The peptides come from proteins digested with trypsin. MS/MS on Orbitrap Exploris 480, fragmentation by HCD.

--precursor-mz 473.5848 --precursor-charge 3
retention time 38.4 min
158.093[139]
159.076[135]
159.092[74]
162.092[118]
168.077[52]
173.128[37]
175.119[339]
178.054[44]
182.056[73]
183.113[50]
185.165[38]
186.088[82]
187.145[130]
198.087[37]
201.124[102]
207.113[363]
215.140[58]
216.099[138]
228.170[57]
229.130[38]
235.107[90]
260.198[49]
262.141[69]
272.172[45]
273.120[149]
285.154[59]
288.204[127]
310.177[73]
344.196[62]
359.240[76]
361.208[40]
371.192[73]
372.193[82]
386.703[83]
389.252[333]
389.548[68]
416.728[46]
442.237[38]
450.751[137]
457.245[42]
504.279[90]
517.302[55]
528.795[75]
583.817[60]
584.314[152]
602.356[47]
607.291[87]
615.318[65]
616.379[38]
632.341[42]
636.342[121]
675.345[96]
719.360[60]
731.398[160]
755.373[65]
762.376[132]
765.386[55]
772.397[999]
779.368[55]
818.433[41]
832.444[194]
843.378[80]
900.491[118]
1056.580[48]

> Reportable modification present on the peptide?
Yes. Mods: deamidation on N10.

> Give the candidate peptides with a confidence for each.
FSQGVKPGNN[Deamidated]TIR (prob. 98%)

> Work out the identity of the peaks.
158.093 -> y1-NH3+, 175.119 -> y1+, 186.088 -> internal QG, 187.145 -> internal TI-CO, 198.087 -> internal SQ-H2O, 207.113 -> a2+, 215.140 -> internal TI, 216.099 -> internal SQ, 228.170 -> internal VK, 235.107 -> b2+, 273.120 -> internal SQG, 285.154 -> internal QGV, 288.204 -> y2+, 386.703 -> y7++, 389.252 -> y3+, 442.237 -> y8-NH3++, 450.751 -> y8++, 504.279 -> y4+, 528.795 -> y10++, 583.817 -> y11-H2O++, 584.314 -> y11-NH3++, 636.342 -> y12++, 675.345 -> y6+, 755.373 -> y7-NH3+, 772.397 -> y7+, 900.491 -> y8+, 1056.580 -> y10+

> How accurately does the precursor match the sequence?
The computed m/z is 473.5844; the error is therefore +0.8 ppm.

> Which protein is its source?
Phenoloxidase subunit 1 (Q27451), residues 532 to 544; the same sequence is also encoded elsewhere (other genes: 2).

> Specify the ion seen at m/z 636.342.
The peak at m/z 636.342 is y12++: the last 12 residues (SQGVKPGNNTIR), charge 2+.

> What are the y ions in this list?
y1, y2, y3, y4, y6, y7, y8, y10 and y12.